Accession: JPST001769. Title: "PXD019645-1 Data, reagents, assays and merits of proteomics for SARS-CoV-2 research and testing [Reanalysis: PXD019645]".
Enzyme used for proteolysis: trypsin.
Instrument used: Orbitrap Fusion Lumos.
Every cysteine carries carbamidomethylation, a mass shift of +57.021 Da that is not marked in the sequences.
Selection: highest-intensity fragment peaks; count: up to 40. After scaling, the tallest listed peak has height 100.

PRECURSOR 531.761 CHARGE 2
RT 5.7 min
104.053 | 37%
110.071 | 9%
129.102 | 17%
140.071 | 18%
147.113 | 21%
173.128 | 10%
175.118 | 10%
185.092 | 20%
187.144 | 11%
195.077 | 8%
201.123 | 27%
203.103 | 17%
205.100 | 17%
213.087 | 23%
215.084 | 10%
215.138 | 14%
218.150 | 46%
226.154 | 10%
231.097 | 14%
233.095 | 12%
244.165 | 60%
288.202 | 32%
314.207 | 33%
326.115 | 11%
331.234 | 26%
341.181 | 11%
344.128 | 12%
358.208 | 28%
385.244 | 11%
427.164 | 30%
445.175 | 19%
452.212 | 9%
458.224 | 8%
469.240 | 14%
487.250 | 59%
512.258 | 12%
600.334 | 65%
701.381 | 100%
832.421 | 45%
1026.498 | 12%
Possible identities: {"ETMTIENPK": "almost certain, 99%"}
Mods: none; Chemical formula: C44H75N11O17S; Theoretical neutral mass: 1061.5063 Da; Matched intensity: 66%; Bonds covered: 7 of 8; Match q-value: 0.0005; Neutral mass: 1061.507 Da; Order not fixed by the main ion series: E1-T2
Matched peaks: 701.381 = y6, 600.334 = y5, 244.165 = y2, 487.250 = y4, 832.421 = y7, 104.053 = Imm-M, 358.208 = y3, 213.087 = b2-H2O, 147.113 = y1, 445.175 = b4-H2O, 205.100 = internal TM-CO, 129.102 = y1-H2O, 203.103 = a2, 215.138 = internal TI, 231.097 = b2, 469.240 = y4-H2O, 344.128 = b3-H2O, 233.095 = internal TM, 187.144 = internal TI-CO, 341.181 = y3-NH3, 215.084 = internal TM-H2O, 226.154 = y2-H2O, 458.224 = internal TIEN